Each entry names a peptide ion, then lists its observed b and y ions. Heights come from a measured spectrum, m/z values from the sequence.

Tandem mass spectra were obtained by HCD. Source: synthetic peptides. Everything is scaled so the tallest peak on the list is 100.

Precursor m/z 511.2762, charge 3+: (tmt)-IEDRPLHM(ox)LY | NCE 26
182.081 : 13 [y1]; 295.165 : 12 [y2]; 372.216 : 7 [b4^2]; 442.201 : 4 [y3]; 472.297 : 12 [b2]; 473.252 : 2 [y7^2];
477.285 : 17 [b6^2]; 530.766 : 6 [y8^2]; 545.814 : 100 [b7^2]; 579.260 : 2 [y4]; 587.324 : 39 [b3]; 619.332 : 76 [b8^2];
675.874 : 24 [b9^2]; 789.396 : 2 [y6]

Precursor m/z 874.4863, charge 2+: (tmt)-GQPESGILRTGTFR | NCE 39
175.119 : 50 [y1]; 287.192 : 63 [b1]; 322.187 : 9 [y2]; 415.250 : 100 [b2]; 480.257 : 13 [y4]; 512.303 : 4 [b3];
554.317 : 15 [y10^2]; 581.304 : 18 [y5]; 584.338 : 6 [b9^2]; 641.346 : 27 [b4]; 667.365 : 13 [y12^2]; 713.896 : 8 [b12^2];
728.378 : 8 [b5]; 731.394 : 4 [y13^2]; 785.399 : 27 [b6]; 787.430 : 10 [b13^2]; 898.483 : 18 [b7]; 1011.567 : 9 [b8];
1107.627 : 6 [y10]; 1333.722 : 4 [y12]

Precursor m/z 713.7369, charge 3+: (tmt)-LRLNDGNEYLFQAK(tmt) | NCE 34
250.181 : 2 [b2^2]; 288.189 : 4 [y3^2]; 361.724 : 6 [y4^2]; 376.276 : 47 [y1]; 421.258 : 49 [b5^2]; 447.313 : 79 [y2];
449.769 : 2 [b6^2]; 506.790 : 13 [b7^2]; 571.312 : 98 [b8^2]; 575.371 : 57 [y3]; 652.843 : 100 [b9^2]; 709.385 : 72 [b10^2];
722.440 : 70 [y4]; 782.920 : 17 [b11^2]; 835.524 : 19 [y5]; 841.509 : 9 [b5]; 846.949 : 11 [b12^2]; 882.468 : 4 [b13^2];
998.587 : 6 [y6]; 1012.574 : 2 [b7]; 1141.616 : 9 [b8]; 1298.694 : 2 [y9]; 1304.680 : 6 [b9]; 1417.764 : 2 [b10]

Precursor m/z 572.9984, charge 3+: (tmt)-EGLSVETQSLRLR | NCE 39
175.119 : 96 [y1]; 222.656 : 4 [y3^2]; 279.198 : 7 [y4^2]; 288.203 : 26 [y2]; 322.714 : 10 [y5^2]; 359.213 : 23 [b1];
386.743 : 10 [y6^2]; 416.234 : 26 [b2]; 437.267 : 88 [y7^2]; 444.304 : 4 [y3]; 501.788 : 8 [y8^2]; 529.318 : 46 [b3];
551.322 : 6 [y9^2]; 594.838 : 9 [y10^2]; 616.350 : 100 [b4]; 644.420 : 10 [y5]; 651.380 : 4 [y11^2]; 679.891 : 30 [y12^2];
715.419 : 56 [b5]; 771.938 : 13 [b12^2]; 844.461 : 30 [b6]; 873.526 : 7 [y7]; 945.509 : 5 [b7]; 1002.569 : 3 [y8];
1073.568 : 1 [b8]; 1101.637 : 1 [y9]; 1188.670 : 2 [y10]

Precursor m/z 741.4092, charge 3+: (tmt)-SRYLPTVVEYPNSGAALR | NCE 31
175.119 : 9 [y1]; 237.155 : 1 [b2^2]; 318.687 : 1 [b3^2]; 359.240 : 1 [y3]; 375.229 : 2 [b4^2]; 393.217 : 26 [y8^2];
423.755 : 2 [b5^2]; 430.277 : 1 [y4]; 474.279 : 10 [b6^2]; 474.749 : 12 [y9^2]; 487.299 : 5 [y5]; 523.813 : 30 [b7^2];
573.348 : 38 [b8^2]; 574.331 : 9 [y6]; 637.869 : 100 [b9^2]; 688.374 : 13 [y7]; 719.401 : 55 [b10^2]; 749.451 : 3 [b4];
767.927 : 2 [b11^2]; 785.426 : 95 [y8]; 824.948 : 3 [b12^2]; 896.975 : 1 [b14^2]; 932.494 : 4 [b15^2]; 947.551 : 5 [b6];
948.490 : 30 [y9]; 968.012 : 5 [b16^2]; 1024.554 : 3 [b17^2]; 1046.620 : 9 [b7]; 1077.532 : 26 [y10]; 1145.688 : 5 [b8];
1176.601 : 13 [y11]; 1274.731 : 19 [b9]; 1376.717 : 1 [y13]; 1437.794 : 8 [b10]; 1473.770 : 1 [y14]

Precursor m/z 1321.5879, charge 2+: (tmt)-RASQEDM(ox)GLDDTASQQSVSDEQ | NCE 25
276.119 : 3 [y2]; 386.271 : 8 [b1]; 478.178 : 11 [y4]; 544.340 : 5 [b3]; 577.246 : 5 [y5]; 664.278 : 16 [y6];
672.399 : 8 [b4]; 792.337 : 14 [y7]; 801.442 : 14 [b5]; 916.469 : 100 [b6]; 920.396 : 5 [y8]; 989.952 : 11 [b16^2];
1007.428 : 16 [y9]; 1033.468 : 14 [b17^2]; 1078.465 : 5 [y10]; 1083.003 : 24 [b18^2]; 1179.512 : 35 [y11]; 1233.609 : 11 [b9];
1248.553 : 11 [b21^2]; 1294.539 : 19 [y12]; 1348.636 : 38 [b10]; 1463.663 : 24 [b11]; 1726.707 : 8 [y16]

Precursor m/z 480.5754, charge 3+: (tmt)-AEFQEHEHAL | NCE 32
132.102 : 36 [y1]; 203.139 : 36 [y2]; 301.207 : 14 [b1]; 303.653 : 12 [y5^2]; 340.198 : 22 [y3]; 368.175 : 2 [y6^2];
430.250 : 100 [b2]; 469.241 : 12 [y4]; 486.243 : 41 [b6^2]; 505.738 : 2 [y8^2]; 550.764 : 78 [b7^2]; 577.318 : 48 [b3];
606.299 : 28 [y5]; 619.294 : 94 [b8^2]; 654.812 : 19 [b9^2]; 705.377 : 19 [b4]; 735.342 : 9 [y6]; 834.419 : 21 [b5];
863.401 : 1 [y7]; 971.478 : 6 [b6]; 1100.521 : 15 [b7]

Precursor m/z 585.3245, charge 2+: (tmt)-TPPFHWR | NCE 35
175.119 : 46 [y1]; 323.166 : 1 [y4^2]; 331.218 : 94 [b1]; 361.198 : 13 [y2]; 371.693 : 10 [y5^2]; 405.229 : 24 [b5^2];
420.219 : 23 [y6^2]; 428.271 : 2 [b2]; 498.257 : 13 [y3]; 525.323 : 2 [b3]; 645.326 : 2 [y4]; 672.392 : 34 [b4];
742.378 : 16 [y5]; 809.451 : 20 [b5]; 839.431 : 100 [y6]; 995.530 : 7 [b6]